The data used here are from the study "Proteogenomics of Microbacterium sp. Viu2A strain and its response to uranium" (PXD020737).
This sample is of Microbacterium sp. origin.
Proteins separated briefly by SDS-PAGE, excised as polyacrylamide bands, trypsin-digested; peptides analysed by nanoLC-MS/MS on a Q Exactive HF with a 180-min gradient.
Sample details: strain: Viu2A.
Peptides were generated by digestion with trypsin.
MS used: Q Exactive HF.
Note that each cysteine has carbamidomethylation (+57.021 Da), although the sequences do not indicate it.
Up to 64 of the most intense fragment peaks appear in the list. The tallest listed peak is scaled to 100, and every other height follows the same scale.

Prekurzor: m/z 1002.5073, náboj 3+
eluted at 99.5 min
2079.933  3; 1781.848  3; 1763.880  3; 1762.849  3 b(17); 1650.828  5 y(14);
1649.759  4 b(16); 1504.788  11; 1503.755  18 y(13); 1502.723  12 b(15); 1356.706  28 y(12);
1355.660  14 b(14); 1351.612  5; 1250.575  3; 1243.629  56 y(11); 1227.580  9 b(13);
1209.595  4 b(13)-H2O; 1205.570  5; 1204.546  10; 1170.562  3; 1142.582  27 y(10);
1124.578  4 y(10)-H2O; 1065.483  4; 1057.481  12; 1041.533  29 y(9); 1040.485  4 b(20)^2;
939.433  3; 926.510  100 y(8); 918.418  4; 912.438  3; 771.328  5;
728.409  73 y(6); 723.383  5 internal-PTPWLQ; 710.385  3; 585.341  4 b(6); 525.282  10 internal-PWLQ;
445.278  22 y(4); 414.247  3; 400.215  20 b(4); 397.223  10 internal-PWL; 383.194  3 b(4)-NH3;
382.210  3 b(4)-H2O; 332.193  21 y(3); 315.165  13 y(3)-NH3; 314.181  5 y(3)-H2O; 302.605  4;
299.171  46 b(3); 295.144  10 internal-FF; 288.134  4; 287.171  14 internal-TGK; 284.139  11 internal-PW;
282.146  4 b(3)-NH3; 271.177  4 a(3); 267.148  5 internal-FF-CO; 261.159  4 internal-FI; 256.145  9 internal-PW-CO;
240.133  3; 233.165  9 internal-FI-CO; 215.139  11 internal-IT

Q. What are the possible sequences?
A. NAITGKPEGTNGSQFFITTDPTPWLQGK (prob. 0.99)

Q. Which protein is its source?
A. Peptidyl-prolyl cis-trans isomerase (PWF71_00120, A0AAJ5VBC4, Microbacterium maritypicum), residues 114 to 141; the same sequence is also encoded elsewhere (other genes: 2).